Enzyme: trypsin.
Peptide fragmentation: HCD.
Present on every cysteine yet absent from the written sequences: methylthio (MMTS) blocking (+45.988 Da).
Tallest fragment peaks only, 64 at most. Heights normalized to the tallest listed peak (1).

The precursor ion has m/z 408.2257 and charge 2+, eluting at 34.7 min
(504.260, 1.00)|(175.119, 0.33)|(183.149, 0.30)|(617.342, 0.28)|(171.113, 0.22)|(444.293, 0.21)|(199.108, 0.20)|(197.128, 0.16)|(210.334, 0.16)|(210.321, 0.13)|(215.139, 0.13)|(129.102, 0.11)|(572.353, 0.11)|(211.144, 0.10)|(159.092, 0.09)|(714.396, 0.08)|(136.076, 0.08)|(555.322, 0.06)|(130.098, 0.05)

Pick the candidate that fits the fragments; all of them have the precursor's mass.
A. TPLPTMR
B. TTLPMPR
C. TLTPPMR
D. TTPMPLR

(A)
Matching the b and y ions to the spectrum gives 5 for A, 2 for B, 3 for C and 2 for D.

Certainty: secure, 98%
Interpreted peaks:
mz,ion
175.119,y1
504.260,y4
617.342,y5
714.396,y6
199.108,b2
171.113,a2
183.149,internal-PL-CO
211.144,internal-PL